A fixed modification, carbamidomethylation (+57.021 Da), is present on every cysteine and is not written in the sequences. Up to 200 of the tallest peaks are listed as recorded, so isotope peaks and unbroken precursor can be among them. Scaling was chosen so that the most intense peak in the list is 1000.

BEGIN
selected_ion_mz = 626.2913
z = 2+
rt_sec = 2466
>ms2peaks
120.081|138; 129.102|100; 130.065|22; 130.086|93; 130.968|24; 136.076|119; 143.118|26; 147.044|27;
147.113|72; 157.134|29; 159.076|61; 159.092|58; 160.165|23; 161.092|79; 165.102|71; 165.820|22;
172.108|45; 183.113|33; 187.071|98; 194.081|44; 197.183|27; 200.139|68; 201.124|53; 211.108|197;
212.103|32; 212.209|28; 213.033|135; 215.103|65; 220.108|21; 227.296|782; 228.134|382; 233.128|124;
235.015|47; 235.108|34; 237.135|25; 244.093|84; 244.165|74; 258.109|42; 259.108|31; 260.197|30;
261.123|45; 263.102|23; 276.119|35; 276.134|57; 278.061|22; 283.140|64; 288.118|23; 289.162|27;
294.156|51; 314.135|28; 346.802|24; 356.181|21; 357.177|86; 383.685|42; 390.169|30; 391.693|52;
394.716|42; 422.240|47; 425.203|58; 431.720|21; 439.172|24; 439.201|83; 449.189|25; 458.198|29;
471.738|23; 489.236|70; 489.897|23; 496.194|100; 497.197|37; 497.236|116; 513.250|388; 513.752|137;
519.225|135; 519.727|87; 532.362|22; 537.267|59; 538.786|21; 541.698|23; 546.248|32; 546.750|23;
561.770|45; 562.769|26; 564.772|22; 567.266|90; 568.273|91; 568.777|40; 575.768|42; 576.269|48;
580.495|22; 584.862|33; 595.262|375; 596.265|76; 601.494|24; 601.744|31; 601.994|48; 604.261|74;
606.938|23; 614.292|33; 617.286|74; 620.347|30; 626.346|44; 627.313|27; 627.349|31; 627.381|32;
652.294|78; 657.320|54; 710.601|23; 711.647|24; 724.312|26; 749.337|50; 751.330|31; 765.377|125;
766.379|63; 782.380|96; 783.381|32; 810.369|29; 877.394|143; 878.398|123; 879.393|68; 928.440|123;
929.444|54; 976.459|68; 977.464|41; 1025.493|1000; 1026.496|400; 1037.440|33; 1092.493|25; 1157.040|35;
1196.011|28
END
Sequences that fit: {"DWHGVPGQVDAA": 0.99}
Modified residues: none | Formula: C55H78N16O18 | Theoretical neutral mass: 1250.5680 Da | Share of listed intensity explained: 17% | Backbone bonds with an ion: 7 of 11 | From protein: Vitronectin (VTN, P04004) | Position in protein: 338-349 | Peptide ends: one end was not made by the enzyme | Residues whose order the peaks leave open: D1-H3, P6-G7
What each peak is: b5 (595.262) | b8 (877.394) | b8 isotope (878.398) | b4 (496.194) | a5 (567.266) | y4-H2O (357.177) | b8++ (439.201) | y2 (161.092) | b5 isotope (596.265) | precursor-H2O++ (617.286) | b9 (976.459) | imm W (159.092) | y7 (657.320) | b7 (749.337) | y3-H2O (258.109) | b9 isotope (977.464) | b4 isotope (497.197) | y3 (276.119) | b10++ (546.248) | b3 (439.172) | b10++ isotope (546.750)

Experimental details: The analysed material came from Homo sapiens. Peptides were produced with trypsin as the protease. Measured on Orbitrap Exploris 480 (HCD).